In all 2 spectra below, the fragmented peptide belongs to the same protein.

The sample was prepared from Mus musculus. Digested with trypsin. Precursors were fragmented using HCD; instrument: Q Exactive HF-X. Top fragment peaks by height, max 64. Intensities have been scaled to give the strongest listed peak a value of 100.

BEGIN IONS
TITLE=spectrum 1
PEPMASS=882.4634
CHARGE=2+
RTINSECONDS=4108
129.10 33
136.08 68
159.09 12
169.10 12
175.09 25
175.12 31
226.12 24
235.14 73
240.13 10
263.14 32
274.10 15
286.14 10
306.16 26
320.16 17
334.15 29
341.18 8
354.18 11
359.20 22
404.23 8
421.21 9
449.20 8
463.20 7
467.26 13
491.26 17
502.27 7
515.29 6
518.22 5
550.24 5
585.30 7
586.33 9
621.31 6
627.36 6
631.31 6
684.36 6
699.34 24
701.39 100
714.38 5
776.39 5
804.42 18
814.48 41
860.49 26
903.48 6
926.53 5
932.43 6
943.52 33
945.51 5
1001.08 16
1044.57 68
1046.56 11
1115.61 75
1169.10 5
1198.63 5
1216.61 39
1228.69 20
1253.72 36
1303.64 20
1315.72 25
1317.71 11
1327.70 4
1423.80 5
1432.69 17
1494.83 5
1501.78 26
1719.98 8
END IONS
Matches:
1) YVGESLATELPISTQR [0.99]
Assignments: 136.08 -> immonium Y, 175.12 -> y_1, 235.14 -> a_2, 263.14 -> b_2, 274.10 -> int GES, 286.14 -> int VGE, 320.16 -> b_3, 404.23 -> y_3, 421.21 -> a_4, 449.20 -> b_4, 491.26 -> y_4, 518.22 -> b_5-H2O, 586.33 -> y_5-H2O, 631.31 -> b_6-H2O, 684.36 -> y_6-NH3, 701.39 -> y_6, 714.38 -> y_13-NH3^2, 814.48 -> y_7, 932.43 -> b_9-H2O, 943.52 -> y_8, 1044.57 -> y_9, 1115.61 -> y_10, 1228.69 -> y_11, 1315.72 -> y_12, 1501.78 -> y_14
Further peaks fit a co-eluting peptide: FWESPDTVSQLDSVR [z=2] - 334.15 -> b_2, 463.20 -> b_3, 804.42 -> y_7, 1216.61 -> y_11, 1303.64 -> y_12, 1432.69 -> y_13

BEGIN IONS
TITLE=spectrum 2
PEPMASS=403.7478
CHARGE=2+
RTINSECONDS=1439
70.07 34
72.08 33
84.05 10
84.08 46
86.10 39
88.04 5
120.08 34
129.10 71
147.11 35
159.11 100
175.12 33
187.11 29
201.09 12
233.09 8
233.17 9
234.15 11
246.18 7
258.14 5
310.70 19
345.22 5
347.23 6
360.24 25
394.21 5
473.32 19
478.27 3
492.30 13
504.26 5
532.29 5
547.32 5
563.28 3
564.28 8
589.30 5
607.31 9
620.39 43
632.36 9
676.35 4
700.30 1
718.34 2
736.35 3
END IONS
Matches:
1) SVFIGRK [0.90]
Assignments: 72.08 -> immonium V, 84.08 -> immonium K-NH3, 86.10 -> immonium L/I, 120.08 -> immonium F, 129.10 -> y_1-H2O, 147.11 -> y_1, 159.11 -> a_2, 187.11 -> b_2, 310.70 -> y_5^2, 360.24 -> y_3, 473.32 -> y_4, 620.39 -> y_5

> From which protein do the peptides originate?
Germinal-center associated nuclear protein (Mcm3ap, Q9WUU9).